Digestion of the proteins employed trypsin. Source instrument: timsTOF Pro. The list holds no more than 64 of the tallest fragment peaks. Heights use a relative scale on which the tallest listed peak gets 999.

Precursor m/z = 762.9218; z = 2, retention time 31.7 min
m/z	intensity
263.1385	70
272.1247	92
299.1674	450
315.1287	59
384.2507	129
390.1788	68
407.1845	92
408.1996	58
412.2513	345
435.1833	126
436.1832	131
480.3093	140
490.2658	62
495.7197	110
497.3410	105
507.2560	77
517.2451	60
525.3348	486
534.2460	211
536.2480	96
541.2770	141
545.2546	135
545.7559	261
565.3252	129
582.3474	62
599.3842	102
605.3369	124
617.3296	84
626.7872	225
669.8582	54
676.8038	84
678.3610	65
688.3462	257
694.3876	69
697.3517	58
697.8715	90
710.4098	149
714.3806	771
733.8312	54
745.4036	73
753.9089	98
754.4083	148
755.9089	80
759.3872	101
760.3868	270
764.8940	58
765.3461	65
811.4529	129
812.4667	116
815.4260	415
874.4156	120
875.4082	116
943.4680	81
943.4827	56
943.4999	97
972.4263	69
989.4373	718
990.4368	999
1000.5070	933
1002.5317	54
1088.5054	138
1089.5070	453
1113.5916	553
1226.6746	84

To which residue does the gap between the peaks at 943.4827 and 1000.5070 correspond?
Difference 57.0243, in line with glycine (G) (residue mass 57.0215).

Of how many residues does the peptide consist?
It contains 14 residues.

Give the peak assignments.
- 617.33: y5
- 714.38: y6 +P
- 815.43: y7 +T
- 943.48: y8 +Q
- 1000.51: y9 +G
- 1113.59: y10 +L
- 1226.67: y11 +I
- 299.17: b3 +LGQ
- 412.25: b4 +I
- 525.33: b5 +L
- 582.35: b6 +G
- 710.41: b7 +Q
- 811.45: b8 +T
- 697.35: y6-17
- 697.87: y13-17^2
- 565.33: b6-17
- 497.34: a5
- 753.91: prec-18^2
- 754.41: prec-17^2

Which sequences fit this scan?
LGQILGQTPQNLSR
Conf.: very high, 99%

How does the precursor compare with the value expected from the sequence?
The calculated value is m/z 762.9283, and the resulting error is -8.5 ppm.

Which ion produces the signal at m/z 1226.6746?
The ion y11 gives the peak at m/z 1226.6746; it corresponds to the last 11 residues (ILGQTPQNLSR), charge 1+.